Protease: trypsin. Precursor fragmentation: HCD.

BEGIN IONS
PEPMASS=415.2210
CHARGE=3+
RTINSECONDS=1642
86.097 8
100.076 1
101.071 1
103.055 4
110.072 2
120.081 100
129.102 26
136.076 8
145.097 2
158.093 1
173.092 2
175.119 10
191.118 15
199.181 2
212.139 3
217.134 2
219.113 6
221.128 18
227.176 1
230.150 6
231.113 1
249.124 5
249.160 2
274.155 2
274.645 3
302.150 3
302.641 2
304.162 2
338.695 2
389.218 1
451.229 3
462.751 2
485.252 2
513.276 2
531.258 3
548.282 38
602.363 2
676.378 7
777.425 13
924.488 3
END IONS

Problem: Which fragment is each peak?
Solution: 120.081 (imm F), 548.282 (y4), 221.128 (TF-CO internal), 191.118 (a2), 777.425 (y6), 175.119 (y1), 676.378 (y5), 230.150 (TK internal), 219.113 (b2), 249.124 (TF internal), 531.258 (y4-NH3), 274.645 (y4^2), 924.488 (y7), 451.229 (y3), 302.150 (b3-H2O), 212.139 (TK-H2O internal), 304.162 (y2), 173.092 (AT internal), 145.097 (AT-CO internal), 462.751 (y7^2), 513.276 (y8^2), 338.695 (y5^2), 158.093 (y1-NH3), 231.113 (TF-H2O internal), 389.218 (y6^2)

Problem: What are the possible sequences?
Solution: FATFTKPFER - 99%

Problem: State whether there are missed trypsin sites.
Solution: None were missed.

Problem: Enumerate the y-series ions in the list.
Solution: y1, y2, y3, y4, y5, y6, y7 and y8.